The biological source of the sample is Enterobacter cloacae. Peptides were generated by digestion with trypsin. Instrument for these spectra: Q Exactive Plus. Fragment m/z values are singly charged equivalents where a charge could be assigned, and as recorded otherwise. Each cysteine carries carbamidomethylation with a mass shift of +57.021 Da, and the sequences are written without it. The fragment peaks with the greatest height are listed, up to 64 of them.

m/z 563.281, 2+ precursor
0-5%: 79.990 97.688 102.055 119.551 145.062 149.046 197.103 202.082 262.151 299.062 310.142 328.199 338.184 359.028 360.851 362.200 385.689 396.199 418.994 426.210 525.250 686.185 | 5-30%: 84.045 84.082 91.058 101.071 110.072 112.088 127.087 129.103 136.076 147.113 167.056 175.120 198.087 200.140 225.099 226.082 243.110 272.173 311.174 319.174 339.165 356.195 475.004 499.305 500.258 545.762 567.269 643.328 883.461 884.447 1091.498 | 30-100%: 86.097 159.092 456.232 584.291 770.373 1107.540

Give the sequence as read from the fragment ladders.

The precursor at m/z 563.281 with charge 2+ has a neutral mass of 1124.547 Da.

y ladder, starting at 19.018 for water plus a proton, read from the C-terminus:
y1 175.120: +156.102 = R
y2 262.151: +87.031 = S
y3 319.174: +57.023 = G
y4 456.232: +137.058 = H
y5 584.291: +128.059 = Q
y6 770.373: +186.082 = W
y7 883.461: +113.088 = L/I
Subtracting the last y ion from MH+: 242.09 = a gap that fits N + Q (order open)

The b series goes from the N-terminus, and its starting value is a proton (1.007):
b2 243.110: +242.103 = a gap that fits N + Q (order open)
b3 356.195: +113.085 = L/I

These singly charged ions give only part of the sequence: (242.103 Da)LWQHGSR. Read L as L or I.

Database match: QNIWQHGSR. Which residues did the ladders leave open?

242.103 = QN (calculated 242.102)
Peptide mass: 1124.548 Da (calculated).

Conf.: 99%
Fragment assignments: Imm-Q-17 84.045 | Imm-L/I 86.097 | a1 101.071 | Imm-H 110.072 | Imm-R-17 112.088 | internal GS 145.062 | Imm-W 159.092 | y1 175.120 | b2-18 225.099 | b2-17 226.082 | b2 243.110 | y2 262.151 | y3 319.174 | a3 328.199 | b3-18 338.184 | b3-17 339.165 | b3 356.195 | y6(2+) 385.689 | y4 456.232 | b4-17 525.250 | y5-17 567.269 | y5 584.291 | y6 770.373 | y7 883.461